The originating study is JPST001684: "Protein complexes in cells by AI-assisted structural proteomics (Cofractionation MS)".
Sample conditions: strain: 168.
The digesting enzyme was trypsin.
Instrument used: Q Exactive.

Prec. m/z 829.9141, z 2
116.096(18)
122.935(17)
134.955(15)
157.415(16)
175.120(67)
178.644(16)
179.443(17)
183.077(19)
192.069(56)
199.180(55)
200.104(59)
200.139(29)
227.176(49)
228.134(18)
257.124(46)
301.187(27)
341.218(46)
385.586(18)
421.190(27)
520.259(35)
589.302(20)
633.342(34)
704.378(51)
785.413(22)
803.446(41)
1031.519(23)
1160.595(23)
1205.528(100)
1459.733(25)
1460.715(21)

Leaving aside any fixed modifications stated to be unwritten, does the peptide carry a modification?
None to report.

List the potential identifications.
AQGAGNEDIVAIVMDR (confidence 99%)

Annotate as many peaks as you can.
175.120	y1+
183.077	b2-NH3+
200.104	b2+
257.124	b3+
421.190	y3+
520.259	y4+
633.342	y5+
704.378	y6+
803.446	y7+
1160.595	y10+
1459.733	y14+

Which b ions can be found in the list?
b2 and b3.